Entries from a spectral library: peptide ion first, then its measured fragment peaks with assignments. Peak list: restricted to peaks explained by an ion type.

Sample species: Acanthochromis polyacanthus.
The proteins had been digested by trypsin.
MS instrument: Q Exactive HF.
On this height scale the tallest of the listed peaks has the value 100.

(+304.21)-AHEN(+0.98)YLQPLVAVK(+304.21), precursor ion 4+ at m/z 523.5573
101.07	25	imm Q
102.06	5	imm E
110.07	23	imm H
136.08	15	imm Y
305.21	18	whole tag
310.21	8	PLV internal
376.25	13	b1
379.19	8	b4++
451.32	100	y1
460.72	13	b5++
513.31	8	b2
517.27	7	b6++
550.38	29	y2
581.29	14	b7++
621.42	37	y3
629.82	6	b8++
642.35	8	b3
720.49	12	y4
757.38	8	b4
920.44	8	b5
1033.53	10	b6
1161.58	13	b7
Confidence: firm

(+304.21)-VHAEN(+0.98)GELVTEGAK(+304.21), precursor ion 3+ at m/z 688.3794
102.06	17	imm E
110.07	50	imm H
288.12	10	TEG internal
302.10	16	EN(+0.98)G internal
305.21	37	whole tag
404.28	70	b1
451.32	77	y1
521.76	38	b7++
522.35	30	y2
541.34	41	b2
578.30	9	b8++
579.38	100	y3
612.37	17	b3
690.41	8	y4-H2O
708.42	29	y4
741.42	23	b4
809.46	70	y5
856.44	19	b5
908.54	13	y6
1042.51	43	b7
1155.59	26	b8
Confidence: firm

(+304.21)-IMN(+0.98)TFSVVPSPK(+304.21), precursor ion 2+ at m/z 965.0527
305.21	30	whole tag
390.30	13	a1
418.29	81	b1
451.32	19	y1
521.34	4	a2
548.37	88	y2
549.34	18	b2
635.40	6	y3
664.36	45	b3
714.44	7	y4-H2O
732.45	100	y4
747.40	6	b4-H2O
765.41	14	b4
831.52	17	y5
894.46	5	b5-H2O
912.48	13	b5
981.50	18	b6-H2O
999.51	25	b6
1017.62	6	y7
1070.59	7	a7
1080.57	26	b7-H2O
1098.58	20	b7
1179.63	3	b8-H2O
1197.65	39	b8
1265.72	6	y9
1381.74	4	b10
1511.82	4	y11
Confidence: firm